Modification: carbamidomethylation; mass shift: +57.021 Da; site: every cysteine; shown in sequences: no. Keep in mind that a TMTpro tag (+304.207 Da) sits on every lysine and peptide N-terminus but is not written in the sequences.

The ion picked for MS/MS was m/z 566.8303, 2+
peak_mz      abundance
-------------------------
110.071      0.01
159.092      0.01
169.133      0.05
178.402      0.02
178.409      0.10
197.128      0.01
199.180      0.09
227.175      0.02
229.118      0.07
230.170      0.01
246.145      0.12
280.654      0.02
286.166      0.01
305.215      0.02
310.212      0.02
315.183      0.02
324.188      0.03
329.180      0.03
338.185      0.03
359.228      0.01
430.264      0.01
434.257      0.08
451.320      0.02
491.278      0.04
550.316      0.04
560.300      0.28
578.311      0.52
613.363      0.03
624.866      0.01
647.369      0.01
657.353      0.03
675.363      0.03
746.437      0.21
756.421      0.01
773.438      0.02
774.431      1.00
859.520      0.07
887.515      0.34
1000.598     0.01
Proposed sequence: EGSPVLLN
Conf.: 99%
PTMs: only the fixed ones; Elemental formula: C44[13C]7H86N10[15N]2O16; Calculated mass: 1131.6460 Da; Precursor mass error: +0.0 ppm; Intensity explained: 88%; Backbone bonds with an ion: 7 of 7; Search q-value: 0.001; Protein's organism: Homo sapiens; Termini: one end was not made by the enzyme; Residues whose order the peaks leave open: none
Peak labels: b5 774.431, b3 578.311, b6 887.515, b3-H2O 560.300, a5 746.437, y2 246.145, int. LL-CO 199.180, b1 434.257, a6 859.520, y2-NH3 229.118, int. PV-CO 169.133, b2 491.278, a3 550.316, b4-H2O 657.353, b4 675.363, int. LL 227.175, cleaved tag 305.215, int. PVL 310.212, int. PV 197.128, b5-H2O 756.421, a4 647.369, b7 1000.598, y3 359.228

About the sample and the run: Sample from Homo sapiens. Digestion: trypsin. Run on Orbitrap Fusion Lumos, fragmented with HCD.